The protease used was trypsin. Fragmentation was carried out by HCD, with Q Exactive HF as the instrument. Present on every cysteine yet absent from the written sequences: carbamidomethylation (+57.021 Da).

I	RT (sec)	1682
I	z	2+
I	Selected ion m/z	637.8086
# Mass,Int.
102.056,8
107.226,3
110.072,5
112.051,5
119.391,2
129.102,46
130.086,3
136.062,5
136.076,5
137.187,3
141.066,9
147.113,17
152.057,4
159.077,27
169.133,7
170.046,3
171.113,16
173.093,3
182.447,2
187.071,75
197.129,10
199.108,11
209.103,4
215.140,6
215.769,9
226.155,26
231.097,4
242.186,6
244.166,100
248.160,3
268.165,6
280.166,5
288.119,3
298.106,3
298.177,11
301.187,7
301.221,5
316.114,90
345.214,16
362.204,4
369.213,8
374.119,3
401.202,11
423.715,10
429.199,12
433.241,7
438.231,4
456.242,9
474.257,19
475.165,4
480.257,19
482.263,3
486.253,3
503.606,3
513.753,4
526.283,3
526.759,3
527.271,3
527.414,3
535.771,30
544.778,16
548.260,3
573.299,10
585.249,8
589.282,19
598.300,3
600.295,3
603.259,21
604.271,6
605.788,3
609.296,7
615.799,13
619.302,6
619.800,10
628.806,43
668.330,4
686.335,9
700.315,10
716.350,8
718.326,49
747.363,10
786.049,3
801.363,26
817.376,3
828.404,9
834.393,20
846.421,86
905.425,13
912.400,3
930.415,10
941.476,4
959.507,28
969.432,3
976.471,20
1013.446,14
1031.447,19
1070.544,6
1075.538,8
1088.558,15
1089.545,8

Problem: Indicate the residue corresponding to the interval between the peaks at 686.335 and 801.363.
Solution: The residue mass of aspartate (D) is 115.027, which matches the gap of 115.028.

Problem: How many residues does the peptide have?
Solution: It has 11 residues.

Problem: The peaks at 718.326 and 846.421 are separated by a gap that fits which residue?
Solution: The step is 128.095; lysine (K) has residue mass 128.095 and matches it.

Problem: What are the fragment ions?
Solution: y1 (147.11), y2 (244.17), y3 (345.21), y4 (474.26), y5 (589.28), y6 (718.33), y7 (846.42), y7 2+ (423.72), y8 (959.51), y8 2+ (480.26), y9 (1088.56), y9 2+ (544.78), y10 2+ (609.30), b2 (187.07), b3 (316.11), b4 (429.20), b6 (686.34), b7 (801.36), b9 (1031.45), y1-H2O (129.10), y1-NH3 (130.09), y2-H2O (226.16), y4-H2O (456.24), y6-H2O (700.32), y7-H2O (828.40), y9-H2O (1070.54), y9-H2O 2+ (535.77), y10-H2O 2+ (600.30), b3-H2O (298.11), b6-H2O (668.33), b8-H2O (912.40), b9-H2O (1013.45), a2 (159.08), a3 (288.12), a4 (401.20), parent-H2O 2+ (628.81), int. ET (231.10), int. IK (242.19), int. EDE (374.12), int. EDET (475.17), int. IKED (486.25), Imm-E (102.06)

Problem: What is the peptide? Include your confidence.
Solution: GEEIKEDETPK (prob. 99%)
Further peaks fit a co-eluting peptide: TPVAASGAADANTK, 2+, precursor 637.32. Ions: b2 (199.11), y2 (248.16), b3 (298.18), y3 (362.20), b4 (369.21), y4 (433.24), y6 (619.30), y8 (747.36), y9 (834.39), y11 (976.47), y12 (1075.54)